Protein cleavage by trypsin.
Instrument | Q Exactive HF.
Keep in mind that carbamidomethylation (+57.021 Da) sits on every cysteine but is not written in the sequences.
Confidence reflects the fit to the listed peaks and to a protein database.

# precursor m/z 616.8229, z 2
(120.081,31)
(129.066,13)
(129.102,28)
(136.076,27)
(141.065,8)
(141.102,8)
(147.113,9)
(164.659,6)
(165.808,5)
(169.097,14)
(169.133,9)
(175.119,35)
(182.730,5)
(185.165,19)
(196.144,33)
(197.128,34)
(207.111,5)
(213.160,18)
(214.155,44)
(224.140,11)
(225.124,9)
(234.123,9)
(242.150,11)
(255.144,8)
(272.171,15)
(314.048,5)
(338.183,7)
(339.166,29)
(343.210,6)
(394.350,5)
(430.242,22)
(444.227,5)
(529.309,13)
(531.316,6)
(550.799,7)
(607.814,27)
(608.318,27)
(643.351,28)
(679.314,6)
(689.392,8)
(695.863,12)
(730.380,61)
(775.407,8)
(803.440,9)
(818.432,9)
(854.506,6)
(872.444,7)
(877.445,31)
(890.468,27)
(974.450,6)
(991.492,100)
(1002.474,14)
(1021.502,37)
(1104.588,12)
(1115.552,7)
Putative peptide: QINFSNVSAPR (0.99)
Molecular formula: C53H85N17O17
Error: +0.3 ppm
Matched intensity: 57%
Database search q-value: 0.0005
Observed mass: 1231.631 Da
Residues the ladder does not order: none
Peak assignments: 991.492: y9 | 730.380: y7 | 214.155: a2 | 175.119: y1 | 877.445: y8 | 120.081: Imm-F | 339.166: b3-NH3 | 643.351: y6 | 608.318: precursor-NH3^2+ | 607.814: precursor-H2O^2+ | 430.242: y4 | 272.171: y2 | 169.097: internal AP | 529.309: y5 | 1104.588: y10 | 242.150: b2 | 224.140: b2-H2O | 225.124: b2-NH3 | 141.102: internal AP-CO | 255.144: y2-NH3 | 338.183: b3-H2O | 343.210: y3